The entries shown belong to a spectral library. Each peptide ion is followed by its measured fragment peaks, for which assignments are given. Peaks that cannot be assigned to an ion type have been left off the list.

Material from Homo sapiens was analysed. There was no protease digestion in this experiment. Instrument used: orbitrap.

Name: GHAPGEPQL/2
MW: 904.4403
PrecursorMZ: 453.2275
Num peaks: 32
70.066 85 imm. P
84.045 10 imm. E-H2O
86.097 66 imm. L/I
101.071 11 imm. Q
102.055 5 imm. E
110.072 12 imm. H
132.102 23 y1
167.092 4 a2
195.088 24 b2
198.124 5 internal-PQ-CO
209.103 4 internal-HA
226.118 42 internal-PQ
242.150 8 y2-H2O
243.134 5 y2-NH3
248.114 5 b3-H2O
260.160 4 y2
266.124 52 b3
284.124 10 internal-PGE
314.644 5 b7-H2O(2+)
340.186 37 y3-NH3
355.160 12 internal-EPQ
357.212 22 y3
363.177 3 b4
381.176 3 internal-PGEP
420.198 8 b5
509.235 5 internal-PGEPQ
521.246 6 a6
531.231 21 b6-H2O
549.241 100 b6
646.294 14 b7
746.355 6 a8
774.353 17 b8
Match probability: 0.99

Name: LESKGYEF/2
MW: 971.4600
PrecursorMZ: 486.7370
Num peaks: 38
120.081 100 imm. F
136.076 36 imm. Y
166.087 67 y1
189.088 7 internal-ES-CO
193.098 20 internal-GY-CO
199.072 3 internal-ES-H2O
215.140 80 a2
216.134 16 internal-SK
217.083 6 internal-ES
221.093 17 internal-GY
243.135 23 b2
255.146 6 internal-SKG-H2O
265.119 4 internal-YE-CO
273.156 6 internal-SKG
277.119 25 y2-H2O
293.115 7 internal-YE
295.130 3 y2
327.168 8 internal-ESK-H2O
330.167 2 b3
345.178 3 internal-ESK
349.188 3 internal-KGY
350.135 9 internal-GYE
402.201 12 internal-ESKG
436.220 10 internal-SKGY
478.232 10 internal-KGYE
497.204 3 y4-H2O
497.272 4 b5-H2O
515.284 3 b5
625.301 2 y5-H2O
643.311 18 y5
650.356 5 a6
660.335 3 b6-H2O
678.344 5 b6
712.332 6 y6-H2O
730.342 43 y6
807.391 2 b7
841.375 14 y7-H2O
859.385 19 y7
Match probability: 0.99

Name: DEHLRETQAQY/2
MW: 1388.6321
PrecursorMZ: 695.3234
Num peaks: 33
136.076 42 imm. Y
182.082 19 y1
217.083 11 a2
245.078 4 b2
292.131 26 y2-H2O
293.114 21 y2-NH3
301.152 3 internal-TQA
364.127 10 b3-H2O
382.137 32 b3
495.222 4 b4
496.734 4 b8-NH3(2+)
634.296 4 b5-NH3
651.325 10 b5
752.372 6 a6
763.339 4 b6-NH3
780.365 12 b6
853.422 9 a7
863.407 21 b7-H2O
864.398 5 b7-NH3
878.403 5 y7-NH3
881.414 42 b7
895.436 12 y7
981.480 60 a8
991.460 27 b8-H2O
991.486 5 y8-NH3
1008.513 14 y8
1009.478 100 b8
1052.518 74 a9
1062.500 5 b9-H2O
1063.492 6 b9-NH3
1080.512 54 b9
1180.574 8 a10
1208.577 5 b10
Match probability: 0.99

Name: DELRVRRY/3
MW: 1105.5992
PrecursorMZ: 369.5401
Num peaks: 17
136.076 10 imm. Y
182.082 2 y1
217.083 16 a2
245.078 4 b2
247.646 1 y3(2+)
338.185 3 y2
477.259 3 y3-NH3
514.264 1 b4
576.326 6 y4-NH3
593.354 11 y4
732.428 45 y5-NH3
845.513 79 y6-NH3
862.537 67 y6
973.572 17 y7-H2O
974.555 29 y7-NH3
991.582 57 y7
1106.609 100 prec
Match probability: 0.99